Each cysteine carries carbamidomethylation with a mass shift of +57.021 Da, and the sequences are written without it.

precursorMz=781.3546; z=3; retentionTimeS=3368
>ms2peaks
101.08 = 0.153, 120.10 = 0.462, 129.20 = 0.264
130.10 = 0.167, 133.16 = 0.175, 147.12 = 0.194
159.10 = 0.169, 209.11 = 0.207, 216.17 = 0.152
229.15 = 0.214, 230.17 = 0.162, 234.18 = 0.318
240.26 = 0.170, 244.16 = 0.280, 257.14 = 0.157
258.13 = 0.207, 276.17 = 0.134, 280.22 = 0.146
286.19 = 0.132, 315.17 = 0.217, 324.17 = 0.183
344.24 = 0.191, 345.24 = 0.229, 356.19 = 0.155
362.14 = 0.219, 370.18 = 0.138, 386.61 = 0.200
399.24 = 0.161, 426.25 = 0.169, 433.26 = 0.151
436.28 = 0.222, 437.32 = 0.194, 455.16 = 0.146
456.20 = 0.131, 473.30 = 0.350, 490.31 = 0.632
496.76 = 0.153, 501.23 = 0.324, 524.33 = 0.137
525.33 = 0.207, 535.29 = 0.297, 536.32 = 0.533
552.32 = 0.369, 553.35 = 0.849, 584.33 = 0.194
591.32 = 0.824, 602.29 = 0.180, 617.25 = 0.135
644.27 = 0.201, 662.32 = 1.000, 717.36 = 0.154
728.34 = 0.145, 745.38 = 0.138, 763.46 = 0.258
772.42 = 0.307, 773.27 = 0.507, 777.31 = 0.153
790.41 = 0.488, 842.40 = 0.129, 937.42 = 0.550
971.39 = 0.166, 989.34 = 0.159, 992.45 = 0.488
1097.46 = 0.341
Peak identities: 120.10 imm. F, 147.12 y1, 159.10 imm. W, 216.17 y2-18, 234.18 y2, 258.13 b3, 315.17 b4, 362.14 y3, 433.26 y4, 490.31 y5, 501.23 b5, 584.33 b6-18, 591.32 y6, 602.29 b6, 662.32 y7, 728.34 b8-18, 772.42 y8-18, 777.31 b15(2+), 790.41 y8, 842.40 y16(2+) or b10-18, 937.42 y9, 971.39 b11-18, 989.34 b11, 1097.46 y10
Match: SGIGWTGSGGEQQCFQATGAQSK [firm]
Elemental formula: C97H148N30O36S
Theoretical neutral mass: 2341.0393 Da
Intensity explained: 45%
Precursor neutral mass: 2341.042 Da

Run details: Digest: trypsin. Which instrument? Orbitrap Fusion Lumos. Fragments were measured at unit resolution, so match them within 0.5 m/z.